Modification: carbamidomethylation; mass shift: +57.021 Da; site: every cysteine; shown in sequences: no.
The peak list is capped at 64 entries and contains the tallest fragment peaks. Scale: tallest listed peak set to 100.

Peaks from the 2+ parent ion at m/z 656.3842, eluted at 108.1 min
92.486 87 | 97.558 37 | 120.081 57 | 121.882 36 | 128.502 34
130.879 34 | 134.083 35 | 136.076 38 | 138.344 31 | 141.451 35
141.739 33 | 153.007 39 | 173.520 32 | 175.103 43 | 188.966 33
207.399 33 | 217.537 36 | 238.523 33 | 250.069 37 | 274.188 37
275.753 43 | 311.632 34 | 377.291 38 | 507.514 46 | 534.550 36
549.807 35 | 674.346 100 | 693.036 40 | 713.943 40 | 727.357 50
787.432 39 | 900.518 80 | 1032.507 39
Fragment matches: 274.19 = y2 +VR | 674.35 = y6 | 787.43 = y7 +L | 900.52 = y8 +L
Ranked matches:
  AGLGILLPSTDVR 90%
Modifications: none
Intensity explained: 18%
Taxon: Sparus aurata
Residues whose order the peaks leave open: A1-I5, P8-D11, V12-R13

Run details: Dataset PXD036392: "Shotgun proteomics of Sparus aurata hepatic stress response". Taxonomy: Sparus aurata. Conditions of this sample: material: liver; trial: overcrowding; time: 54 days. Protein digestion was performed with trypsin. The mass spectrometer used for acquisition was Q Exactive.